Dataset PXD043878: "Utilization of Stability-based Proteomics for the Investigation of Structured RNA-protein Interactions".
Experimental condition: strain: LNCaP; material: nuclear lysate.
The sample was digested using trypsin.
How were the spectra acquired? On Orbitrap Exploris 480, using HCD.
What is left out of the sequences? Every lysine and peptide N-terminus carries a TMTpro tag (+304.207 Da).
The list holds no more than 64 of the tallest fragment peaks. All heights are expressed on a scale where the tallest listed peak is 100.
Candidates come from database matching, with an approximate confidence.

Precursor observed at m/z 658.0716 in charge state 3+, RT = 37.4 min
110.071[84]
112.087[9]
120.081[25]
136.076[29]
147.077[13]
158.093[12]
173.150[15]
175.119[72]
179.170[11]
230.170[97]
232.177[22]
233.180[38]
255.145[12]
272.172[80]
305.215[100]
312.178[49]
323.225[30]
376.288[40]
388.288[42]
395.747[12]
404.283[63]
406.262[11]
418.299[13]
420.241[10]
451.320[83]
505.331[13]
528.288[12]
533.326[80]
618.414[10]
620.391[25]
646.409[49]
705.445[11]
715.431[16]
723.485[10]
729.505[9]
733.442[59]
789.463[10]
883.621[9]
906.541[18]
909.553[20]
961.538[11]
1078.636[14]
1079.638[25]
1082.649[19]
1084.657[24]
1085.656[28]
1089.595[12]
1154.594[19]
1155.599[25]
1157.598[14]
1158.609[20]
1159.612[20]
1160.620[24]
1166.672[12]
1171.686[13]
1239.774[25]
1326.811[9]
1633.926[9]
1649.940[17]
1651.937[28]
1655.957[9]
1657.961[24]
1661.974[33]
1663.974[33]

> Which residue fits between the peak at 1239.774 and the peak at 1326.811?
The spacing comes out at 87.037. That corresponds to serine (S), residue mass 87.032.

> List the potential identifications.
VELSPMQKK
Confidence: confident

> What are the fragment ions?
y1 (451.320), y2 (883.621), y5 (1239.774), y5^2 (620.391), y6 (1326.811), b1 (404.283), b2 (533.326), b3 (646.409), b4 (733.442), b6 (961.538), b7 (1089.595), b4-18 (715.431), a1 (376.288), a2 (505.331), a3 (618.414), a4 (705.445), internal PMQK (789.463), cleaved tag (305.215)

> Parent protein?
Chromodomain-helicase-DNA-binding protein 3 (CHD3, Q12873), residues 986 to 994; number of other genes with the same peptide: 1.

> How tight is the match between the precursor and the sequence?
Calc. m/z 658.0742, error -4.0 ppm.

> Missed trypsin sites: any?
Missed cleavages: 1; C-terminal to K8.